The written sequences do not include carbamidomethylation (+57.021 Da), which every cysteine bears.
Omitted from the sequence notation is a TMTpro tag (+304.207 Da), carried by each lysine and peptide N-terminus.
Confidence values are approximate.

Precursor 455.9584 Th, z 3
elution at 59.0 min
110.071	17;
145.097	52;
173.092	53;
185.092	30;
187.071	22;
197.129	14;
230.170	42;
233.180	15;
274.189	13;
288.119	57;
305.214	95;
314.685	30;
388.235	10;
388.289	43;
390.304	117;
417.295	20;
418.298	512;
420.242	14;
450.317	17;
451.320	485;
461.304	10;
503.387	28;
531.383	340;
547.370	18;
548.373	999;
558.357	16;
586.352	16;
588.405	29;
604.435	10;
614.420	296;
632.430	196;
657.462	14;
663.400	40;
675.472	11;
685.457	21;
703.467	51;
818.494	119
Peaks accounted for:
548.373 → y2+
418.298 → b1+
451.320 → y1+
531.383 → b2+
614.420 → b3-H2O+
632.430 → b3+
818.494 → b5+
390.304 → a1+
305.214 → cleaved tag
288.119 → int. TAD
173.092 → int. TA
145.097 → int. TA-CO
703.467 → b4+
663.400 → y3+
503.387 → a2+
187.071 → int. AD
685.457 → b4-H2O+
675.472 → a4+
604.435 → a3+
Peptide candidates:
1. IITADPK, 99%
Mods: only the fixed ones; Backbone bonds with an ion: 6 of 6; Protein: KIF-binding protein (Kifbp, Q4G074); Species: Rattus norvegicus; Neutral mass: 1364.853 Da

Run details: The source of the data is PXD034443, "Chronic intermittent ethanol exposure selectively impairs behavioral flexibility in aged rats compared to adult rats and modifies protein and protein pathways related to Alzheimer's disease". The sample is from Rattus norvegicus. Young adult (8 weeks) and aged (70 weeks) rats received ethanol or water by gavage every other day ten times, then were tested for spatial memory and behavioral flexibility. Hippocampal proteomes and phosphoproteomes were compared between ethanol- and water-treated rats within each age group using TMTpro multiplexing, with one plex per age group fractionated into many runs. Recorded for this sample: material: hippocampus; time: young adult (8 weeks old at start); tmt mix: ethanol gavage and water gavage rats; fraction: 10. The protease used was trypsin. For these measurements the instrument was Q Exactive HF.